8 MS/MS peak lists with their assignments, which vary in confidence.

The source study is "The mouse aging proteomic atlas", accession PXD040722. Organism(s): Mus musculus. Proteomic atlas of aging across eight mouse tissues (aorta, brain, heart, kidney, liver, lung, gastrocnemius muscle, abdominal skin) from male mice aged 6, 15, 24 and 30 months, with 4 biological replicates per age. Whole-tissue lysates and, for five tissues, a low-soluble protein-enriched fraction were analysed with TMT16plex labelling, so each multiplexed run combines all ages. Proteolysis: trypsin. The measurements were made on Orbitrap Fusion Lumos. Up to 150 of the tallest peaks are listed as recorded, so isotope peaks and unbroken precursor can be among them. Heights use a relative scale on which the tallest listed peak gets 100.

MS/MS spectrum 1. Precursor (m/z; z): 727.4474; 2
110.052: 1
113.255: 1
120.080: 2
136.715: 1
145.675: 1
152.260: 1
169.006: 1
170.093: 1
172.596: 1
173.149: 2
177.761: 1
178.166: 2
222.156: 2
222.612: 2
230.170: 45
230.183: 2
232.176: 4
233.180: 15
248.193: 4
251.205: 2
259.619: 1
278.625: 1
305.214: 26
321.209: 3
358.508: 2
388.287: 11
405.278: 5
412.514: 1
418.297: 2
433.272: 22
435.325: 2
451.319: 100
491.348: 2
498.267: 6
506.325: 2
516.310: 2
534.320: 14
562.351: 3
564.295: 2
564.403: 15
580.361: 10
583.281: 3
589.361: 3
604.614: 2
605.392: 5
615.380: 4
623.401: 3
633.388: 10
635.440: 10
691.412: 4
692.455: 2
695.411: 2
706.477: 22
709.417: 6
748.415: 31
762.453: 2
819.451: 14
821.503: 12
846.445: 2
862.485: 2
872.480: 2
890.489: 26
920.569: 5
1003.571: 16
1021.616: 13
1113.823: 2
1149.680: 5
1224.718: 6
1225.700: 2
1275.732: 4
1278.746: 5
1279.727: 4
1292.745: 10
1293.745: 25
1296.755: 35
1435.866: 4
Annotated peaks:
mz,ion
305.214,whole tag
405.278,a1
433.272,b1
451.319,y1
506.325,a2
516.310,b2-H2O
534.320,b2
564.403,y2
605.392,a3
615.380,b3-H2O
633.388,b3
692.455,y3
821.503,y4
872.480,b5-H2O
890.489,b5
920.569,y5
1003.571,b6
1021.616,y6
Matches:
  [TMTpro]-QTVQ[Deamidated]QLK[TMTpro] (75%)
  [TMTpro]-QTVQQ[Deamidated]LK[TMTpro] (20%)
Organism: Mus musculus; Neutral mass: 1452.880 Da

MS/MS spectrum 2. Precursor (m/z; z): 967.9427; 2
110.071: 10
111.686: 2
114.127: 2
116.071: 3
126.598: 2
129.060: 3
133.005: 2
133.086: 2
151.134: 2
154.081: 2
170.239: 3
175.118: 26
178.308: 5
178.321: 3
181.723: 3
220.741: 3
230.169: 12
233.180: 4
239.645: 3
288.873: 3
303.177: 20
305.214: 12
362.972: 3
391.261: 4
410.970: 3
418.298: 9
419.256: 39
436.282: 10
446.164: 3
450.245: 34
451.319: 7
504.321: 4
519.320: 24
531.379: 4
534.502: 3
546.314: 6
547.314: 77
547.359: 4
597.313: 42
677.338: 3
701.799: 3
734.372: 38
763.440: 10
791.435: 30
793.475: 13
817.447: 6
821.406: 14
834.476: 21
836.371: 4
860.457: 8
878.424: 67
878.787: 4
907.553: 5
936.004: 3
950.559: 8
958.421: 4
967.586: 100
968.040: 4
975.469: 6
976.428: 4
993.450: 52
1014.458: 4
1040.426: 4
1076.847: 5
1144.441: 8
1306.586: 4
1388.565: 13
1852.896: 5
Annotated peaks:
mz,ion
110.071,immonium H
175.118,y1
303.177,y2
305.214,whole tag
391.261,a1
419.256,b1
450.245,y3
519.320,a2
547.314,b2
597.313,y4
734.372,y5
763.440,a4
791.435,b4
821.406,y6
878.424,y7
958.421,prec-NH3++
976.428,y8-NH3
993.450,y8
Matches:
  [+304.2071]-NQPFC[+45.9877]DGSHFFQR at M+2 (90%)
Organism: Mus musculus; Neutral mass: 1933.871 Da (M+2 peak)

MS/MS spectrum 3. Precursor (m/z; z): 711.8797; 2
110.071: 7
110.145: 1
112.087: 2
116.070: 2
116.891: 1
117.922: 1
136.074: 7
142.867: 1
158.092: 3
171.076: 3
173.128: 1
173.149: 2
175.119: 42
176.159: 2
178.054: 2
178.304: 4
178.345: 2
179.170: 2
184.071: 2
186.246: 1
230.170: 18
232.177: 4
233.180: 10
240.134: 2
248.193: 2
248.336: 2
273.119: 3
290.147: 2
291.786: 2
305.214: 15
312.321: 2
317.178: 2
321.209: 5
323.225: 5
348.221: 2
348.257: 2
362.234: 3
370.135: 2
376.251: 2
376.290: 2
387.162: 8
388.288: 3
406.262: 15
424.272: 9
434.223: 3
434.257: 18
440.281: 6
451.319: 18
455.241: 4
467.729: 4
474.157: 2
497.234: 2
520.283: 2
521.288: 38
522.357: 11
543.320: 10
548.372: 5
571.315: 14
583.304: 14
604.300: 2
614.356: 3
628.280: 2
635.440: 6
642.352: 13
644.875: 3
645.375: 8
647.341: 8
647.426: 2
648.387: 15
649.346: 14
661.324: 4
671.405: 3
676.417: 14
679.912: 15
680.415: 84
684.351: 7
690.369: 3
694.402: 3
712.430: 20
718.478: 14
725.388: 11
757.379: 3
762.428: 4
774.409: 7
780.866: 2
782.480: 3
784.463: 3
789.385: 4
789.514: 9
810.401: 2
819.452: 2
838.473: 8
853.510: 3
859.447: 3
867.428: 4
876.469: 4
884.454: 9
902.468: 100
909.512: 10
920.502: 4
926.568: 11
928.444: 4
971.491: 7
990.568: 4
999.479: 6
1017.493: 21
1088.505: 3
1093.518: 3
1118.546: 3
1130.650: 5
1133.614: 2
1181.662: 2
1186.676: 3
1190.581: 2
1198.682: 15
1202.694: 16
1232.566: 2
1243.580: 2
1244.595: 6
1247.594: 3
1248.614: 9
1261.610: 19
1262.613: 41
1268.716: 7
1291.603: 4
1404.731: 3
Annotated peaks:
mz,ion
112.087,immonium R-NH3
158.092,y1-NH3
175.119,y1
273.119,y2-NH3
290.147,y2
305.214,whole tag
387.162,y3-NH3
406.262,b1
521.288,b2
604.300,y5
649.346,b3
661.324,y6
757.379,y7-NH3
762.428,b4
774.409,y7
819.452,b5
884.454,y8-H2O
902.468,y8
920.502,b6
999.479,y9-H2O
1017.493,y9
1133.614,b8
Matches:
  [TMTpro]-TN[Deamidated]QIGTVNDR (99%)
Organism: Mus musculus; Neutral mass: 1421.745 Da; Order taken from the database: V7-N8

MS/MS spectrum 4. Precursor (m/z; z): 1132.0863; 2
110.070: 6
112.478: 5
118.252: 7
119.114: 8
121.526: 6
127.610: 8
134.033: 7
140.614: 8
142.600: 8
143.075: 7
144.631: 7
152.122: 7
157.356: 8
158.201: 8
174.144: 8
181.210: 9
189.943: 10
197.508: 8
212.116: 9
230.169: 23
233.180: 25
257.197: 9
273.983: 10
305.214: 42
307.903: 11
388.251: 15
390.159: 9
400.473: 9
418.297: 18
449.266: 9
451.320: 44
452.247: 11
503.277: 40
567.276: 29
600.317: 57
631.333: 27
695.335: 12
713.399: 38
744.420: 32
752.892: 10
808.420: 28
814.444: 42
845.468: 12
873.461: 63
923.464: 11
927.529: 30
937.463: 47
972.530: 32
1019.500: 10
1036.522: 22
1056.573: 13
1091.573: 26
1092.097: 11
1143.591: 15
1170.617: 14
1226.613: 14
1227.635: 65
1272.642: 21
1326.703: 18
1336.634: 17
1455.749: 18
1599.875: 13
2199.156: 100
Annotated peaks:
mz,ion
305.214,whole tag
451.320,y1
452.247,b1
503.277,b2-CH4SO
567.276,b2
600.317,y2
631.333,b3-CH4SO
695.335,b3
713.399,y3
744.420,b4-CH4SO
808.420,b4
814.444,y4
873.461,b5-CH4SO
927.529,y5
937.463,b5
972.530,b6-CH4SO
1019.500,b6-NH3
1036.522,b6
1056.573,y6
1143.591,b8-CH4SO
1170.617,y7
1227.635,y8
1272.642,b9-CH4SO
1326.703,y9
1336.634,b9
1455.749,y10
Matches:
  [+304.2071]-M[+15.9949]DQLEVGNELTLC[+45.9877]K[+304.2071] (90%)
Neutral mass: 2262.158 Da

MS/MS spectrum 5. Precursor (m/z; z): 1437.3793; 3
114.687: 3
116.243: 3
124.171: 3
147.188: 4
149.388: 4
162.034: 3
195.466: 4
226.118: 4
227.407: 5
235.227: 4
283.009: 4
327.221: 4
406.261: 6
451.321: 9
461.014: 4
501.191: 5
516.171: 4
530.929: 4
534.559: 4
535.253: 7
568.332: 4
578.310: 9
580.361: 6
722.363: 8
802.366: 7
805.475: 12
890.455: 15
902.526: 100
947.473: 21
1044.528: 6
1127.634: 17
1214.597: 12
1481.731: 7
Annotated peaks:
mz,ion
226.118,internal-PQ
406.261,b1
451.321,y1
535.253,internal-PP[Oxidation]GPP[Oxidation]G
578.310,b3
580.361,y2
722.363,b5
805.475,y4
890.455,b7
902.526,y5
947.473,b8
1044.528,b9
1127.634,y7
1214.597,b11
1481.731,b14
Matches:
  [TMTpro]-TGDSGPAGPP[Oxidation]GPP[Oxidation]GP[Oxidation]P[Oxidation]GPPGPPSGGYDFSFLPQPPQEK[TMTpro] (15%)
  [TMTpro]-TGDSGPAGPP[Oxidation]GP[Oxidation]PGPP[Oxidation]GPP[Oxidation]GPPSGGYDFSFLPQPPQEK[TMTpro] (15%)
Neutral mass: 4309.116 Da

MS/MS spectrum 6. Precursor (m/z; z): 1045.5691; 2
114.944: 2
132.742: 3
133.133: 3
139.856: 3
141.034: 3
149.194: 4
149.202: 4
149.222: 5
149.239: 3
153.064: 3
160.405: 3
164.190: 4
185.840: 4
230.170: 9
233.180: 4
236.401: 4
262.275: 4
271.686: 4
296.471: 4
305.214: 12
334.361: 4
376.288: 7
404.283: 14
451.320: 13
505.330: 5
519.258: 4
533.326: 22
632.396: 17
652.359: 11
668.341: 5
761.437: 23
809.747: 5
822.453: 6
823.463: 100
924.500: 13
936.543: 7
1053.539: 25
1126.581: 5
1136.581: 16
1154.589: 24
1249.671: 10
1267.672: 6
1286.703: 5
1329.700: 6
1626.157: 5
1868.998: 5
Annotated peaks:
mz,ion
305.214,whole tag
376.288,a1
404.283,b1
451.320,y1
505.330,a2
533.326,b2
632.396,b3
652.359,y2-NH3
761.437,b4
823.463,y4
924.500,b5
936.543,y5
1053.539,b6
1136.581,b7-H2O
1154.589,b7
1249.671,b8-H2O
1267.672,b8
1329.700,y8
Matches:
  [TMTpro]-VEVEYETLPGW[Dioxidation]K[TMTpro] (85%)
Organism: Mus musculus; Neutral mass: 2089.124 Da; Order taken from the database: P9-W11

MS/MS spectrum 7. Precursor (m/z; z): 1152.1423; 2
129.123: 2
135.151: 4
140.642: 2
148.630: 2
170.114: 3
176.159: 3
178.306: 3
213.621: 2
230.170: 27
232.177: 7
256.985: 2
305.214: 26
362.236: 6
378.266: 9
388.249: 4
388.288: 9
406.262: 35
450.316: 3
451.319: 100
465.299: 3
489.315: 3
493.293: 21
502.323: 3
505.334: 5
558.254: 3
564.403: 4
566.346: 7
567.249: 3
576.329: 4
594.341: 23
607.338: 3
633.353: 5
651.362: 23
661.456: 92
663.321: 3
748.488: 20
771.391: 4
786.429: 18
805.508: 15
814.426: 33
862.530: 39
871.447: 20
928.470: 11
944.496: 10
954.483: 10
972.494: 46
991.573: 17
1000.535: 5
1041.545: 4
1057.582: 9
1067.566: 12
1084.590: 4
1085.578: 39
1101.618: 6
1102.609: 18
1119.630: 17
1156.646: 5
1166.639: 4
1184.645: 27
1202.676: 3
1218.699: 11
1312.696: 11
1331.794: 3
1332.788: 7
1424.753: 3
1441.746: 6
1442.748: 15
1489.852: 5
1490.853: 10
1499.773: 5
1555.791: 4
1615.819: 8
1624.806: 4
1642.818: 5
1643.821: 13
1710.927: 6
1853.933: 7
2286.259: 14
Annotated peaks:
mz,ion
135.151,reporter ion
305.214,whole tag
378.266,a1
406.262,b1
451.319,y1
465.299,a2
493.293,b2
564.403,y2
566.346,a3
576.329,b3-H2O
594.341,b3
633.353,b4-H2O
651.362,b4
661.456,y3
748.488,y4
786.429,a5
805.508,y5
814.426,b5
862.530,y6
871.447,b6
944.496,a7
954.483,b7-H2O
972.494,b7
991.573,y7
1057.582,a8
1067.566,b8-H2O
1085.578,b8
1101.618,y8-H2O
1102.609,y8-NH3
1119.630,y8
1156.646,a9
1166.639,b9-H2O
1184.645,b9
1218.699,y9
1312.696,b10
1331.794,y10
1441.746,b11
1489.852,y12
1555.791,b13
1624.806,b14-H2O
1642.818,b14
Matches:
  [TMTpro]-TSTGYGTLVQEGGSPIK[TMTpro] (99%)
Organism: Mus musculus; Neutral mass: 2302.270 Da; Order taken from the database: none

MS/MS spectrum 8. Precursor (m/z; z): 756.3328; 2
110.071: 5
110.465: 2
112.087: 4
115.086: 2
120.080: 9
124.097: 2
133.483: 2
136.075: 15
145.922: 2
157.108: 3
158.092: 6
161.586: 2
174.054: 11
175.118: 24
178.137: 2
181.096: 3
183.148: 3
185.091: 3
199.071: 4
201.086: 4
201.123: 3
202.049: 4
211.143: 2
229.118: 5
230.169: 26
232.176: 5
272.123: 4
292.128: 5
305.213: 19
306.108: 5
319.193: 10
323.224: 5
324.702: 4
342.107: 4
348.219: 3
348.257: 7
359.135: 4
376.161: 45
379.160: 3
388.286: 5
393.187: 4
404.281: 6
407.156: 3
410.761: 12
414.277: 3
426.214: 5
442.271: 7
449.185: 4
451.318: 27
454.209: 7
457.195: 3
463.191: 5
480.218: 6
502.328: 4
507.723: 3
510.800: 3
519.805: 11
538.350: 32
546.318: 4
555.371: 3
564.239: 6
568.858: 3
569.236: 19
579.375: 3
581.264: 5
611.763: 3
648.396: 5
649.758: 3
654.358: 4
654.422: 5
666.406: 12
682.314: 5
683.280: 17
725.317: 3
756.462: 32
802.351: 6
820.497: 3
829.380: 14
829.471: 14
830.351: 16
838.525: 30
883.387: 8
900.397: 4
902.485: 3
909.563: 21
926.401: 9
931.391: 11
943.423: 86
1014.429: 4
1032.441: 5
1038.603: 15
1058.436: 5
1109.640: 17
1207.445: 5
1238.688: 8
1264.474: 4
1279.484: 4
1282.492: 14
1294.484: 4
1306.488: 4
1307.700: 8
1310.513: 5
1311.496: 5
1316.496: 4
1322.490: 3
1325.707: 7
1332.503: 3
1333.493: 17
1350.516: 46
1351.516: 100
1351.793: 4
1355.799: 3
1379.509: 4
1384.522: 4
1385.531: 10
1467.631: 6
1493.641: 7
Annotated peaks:
mz,ion
112.087,immonium R-NH3
120.080,immonium F
157.108,y1-H2O
158.092,y1-NH3
175.118,y1
305.213,whole tag
376.161,y2-NH3
393.187,y2
407.156,internal-TSW[+31.9898]
426.214,a1
454.209,b1
463.191,y3-NH3
480.218,y3
564.239,y4-NH3
569.236,b2
581.264,y4
682.314,y5
683.280,b3
802.351,a4
829.380,y6
830.351,b4
926.401,y7-NH3
931.391,b5
943.423,y7
1014.429,b6-H2O
1032.441,b6
Matches:
  [+304.2071]-C[+45.9877]DNFTTSW[+31.9898]R (40%)
Neutral mass: 1510.651 Da